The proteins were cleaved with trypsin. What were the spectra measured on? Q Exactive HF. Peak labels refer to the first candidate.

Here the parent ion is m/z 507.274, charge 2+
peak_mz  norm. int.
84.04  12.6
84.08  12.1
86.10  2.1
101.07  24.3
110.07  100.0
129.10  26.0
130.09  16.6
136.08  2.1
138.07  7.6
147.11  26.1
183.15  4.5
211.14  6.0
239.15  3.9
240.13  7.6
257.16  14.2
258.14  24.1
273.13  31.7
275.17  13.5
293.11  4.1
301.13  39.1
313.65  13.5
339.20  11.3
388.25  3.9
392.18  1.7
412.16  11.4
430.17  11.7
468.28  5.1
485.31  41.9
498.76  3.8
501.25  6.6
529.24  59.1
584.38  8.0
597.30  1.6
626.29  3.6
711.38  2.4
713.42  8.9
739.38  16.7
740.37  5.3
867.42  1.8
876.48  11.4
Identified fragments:
  147.11 y1
  275.17 y2
  388.25 y3
  485.31 y4
  584.38 y5
  293.11 b2
  430.17 b3
  529.24 b4
  626.29 b5
  313.65 b5^2
  739.38 b6
  129.10 y1-H2O
  130.09 y1-NH3
  257.16 y2-H2O
  258.14 y2-NH3
  468.28 y4-NH3
  412.16 b3-H2O
  501.25 a4
  711.38 a6
  498.76 precursor-NH3^2
  183.15 internal PL-CO
  211.14 internal PL
  339.20 internal PLQ
  84.04 Imm-E-H2O
  84.08 Imm-K-NH3
  86.10 Imm-L/I
  101.07 Imm-Q
  110.07 Imm-H
  136.08 Imm-Y
Peptide call: YEHVPLQK
Conf.: 65%
Lower-ranked matches: YEHVPQLK (confidence 10%)
Two adjacent residues could be the other way round.
Neutral mass: 1012.533 Da